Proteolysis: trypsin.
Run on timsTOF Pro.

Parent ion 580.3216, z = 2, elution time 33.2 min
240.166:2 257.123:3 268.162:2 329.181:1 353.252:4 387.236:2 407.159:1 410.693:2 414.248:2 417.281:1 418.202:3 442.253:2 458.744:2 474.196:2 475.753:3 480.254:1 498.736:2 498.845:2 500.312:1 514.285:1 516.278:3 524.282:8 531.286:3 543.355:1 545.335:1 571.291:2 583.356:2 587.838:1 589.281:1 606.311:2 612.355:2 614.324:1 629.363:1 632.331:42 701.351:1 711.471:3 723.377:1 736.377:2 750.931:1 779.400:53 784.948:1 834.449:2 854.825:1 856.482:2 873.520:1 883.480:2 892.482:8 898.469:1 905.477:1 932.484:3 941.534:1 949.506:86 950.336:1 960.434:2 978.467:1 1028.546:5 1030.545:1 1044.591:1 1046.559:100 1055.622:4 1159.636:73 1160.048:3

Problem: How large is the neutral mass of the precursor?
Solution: Subtract 1.00728 from the m/z and multiply the result by 2: 1158.629 Da.

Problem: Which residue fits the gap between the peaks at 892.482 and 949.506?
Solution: Observed 57.024, residue mass 57.021, matched to glycine (G).

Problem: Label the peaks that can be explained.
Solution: y3 +NER = 418.20 | y4 +L = 531.29 | y5 +T = 632.33 | y6 +F = 779.40 | y7 +L = 892.48 | y8 +G = 949.51 | y9 +P = 1046.56 | b3 +LPG = 268.16 | b6 +LFT = 629.36 | b8 +LN = 856.48 | y5-H2O = 614.32 | y8-NH3 = 932.48 | y9-H2O = 1028.55 | a3 = 240.17 | prec = 1159.64 | internal-TLN = 329.18 | internal-PGLFT = 516.28

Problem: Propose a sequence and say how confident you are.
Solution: LPGLFTLNER, 99%

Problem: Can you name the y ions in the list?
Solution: y3, y4, y5, y6, y7, y8 and y9.

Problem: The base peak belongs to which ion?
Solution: The m/z 1046.559 peak is y9, meaning the last 9 residues (PGLFTLNER), charge 1+.

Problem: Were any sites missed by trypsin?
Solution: Zero.

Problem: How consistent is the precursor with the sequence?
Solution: Computed m/z 580.3271, giving -9.5 ppm error.